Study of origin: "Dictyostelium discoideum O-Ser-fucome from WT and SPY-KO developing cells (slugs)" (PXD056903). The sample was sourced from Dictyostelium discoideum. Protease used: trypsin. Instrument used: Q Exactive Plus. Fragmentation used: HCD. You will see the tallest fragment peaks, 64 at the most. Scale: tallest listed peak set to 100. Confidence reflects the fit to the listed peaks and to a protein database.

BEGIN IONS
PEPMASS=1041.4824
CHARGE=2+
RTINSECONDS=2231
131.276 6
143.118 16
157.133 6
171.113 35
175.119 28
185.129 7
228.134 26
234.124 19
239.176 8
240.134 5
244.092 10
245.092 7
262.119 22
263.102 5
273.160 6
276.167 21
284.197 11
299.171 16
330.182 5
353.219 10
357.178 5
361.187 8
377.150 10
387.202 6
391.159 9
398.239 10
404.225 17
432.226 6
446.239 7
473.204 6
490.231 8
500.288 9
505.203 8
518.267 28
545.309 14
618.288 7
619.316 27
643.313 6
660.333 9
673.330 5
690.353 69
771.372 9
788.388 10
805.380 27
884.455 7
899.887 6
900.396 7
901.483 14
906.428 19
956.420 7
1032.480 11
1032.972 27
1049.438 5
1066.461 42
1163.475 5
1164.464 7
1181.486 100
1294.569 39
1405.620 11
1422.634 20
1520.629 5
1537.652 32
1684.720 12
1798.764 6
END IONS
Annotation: {"175.119": "y1 +R", "276.167": "y2 +T", "404.225": "y3 +Q", "518.267": "y4 +N", "619.316": "y5 +T", "690.353": "y6 +A", "805.380": "y7 +D", "906.428": "y8 +T", "1066.461": "y9 +C[Carbamidomethyl]", "1181.486": "y10 +D", "1294.569": "y11 +I", "1422.634": "y12 +Q", "1537.652": "y13 +D", "1684.720": "y14 +F", "1798.764": "y15 +N", "899.887": "y15^2", "171.113": "b2 +VA", "284.197": "b3 +L", "398.239": "b4 +N", "545.309": "b5 +F", "660.333": "b6 +D", "788.388": "b7 +Q", "901.483": "b8 +I", "387.202": "y3-NH3", "673.330": "y6-NH3", "1049.438": "y9-NH3", "1163.475": "y10-H2O", "1164.464": "y10-NH3", "1520.629": "y13-NH3", "643.313": "b6-NH3", "771.372": "b7-NH3", "884.455": "b8-NH3", "143.118": "a2", "1032.480": "precursor-H2O^2", "1032.972": "precursor-NH3^2", "157.133": "internal-AL-CO", "185.129": "internal-AL", "228.134": "internal-LN", "234.124": "internal-NF-CO", "244.092": "internal-DQ", "262.119": "internal-NF", "263.102": "internal-FD", "299.171": "internal-ALN", "357.178": "internal-DQI", "391.159": "internal-FDQ", "446.239": "internal-ALNF", "490.231": "internal-LNFD", "505.203": "internal-NFDQ", "900.396": "y15^2+i"}
Possible sequences: {"VALNFDQIDC[Carbamidomethyl]TDATNQTR": 0.99}
Calculated monoisotopic mass: 2080.9484 Da | Precursor mass error: +0.9 ppm | Explained intensity: 88% | Backbone bonds with an ion: 16 of 17 | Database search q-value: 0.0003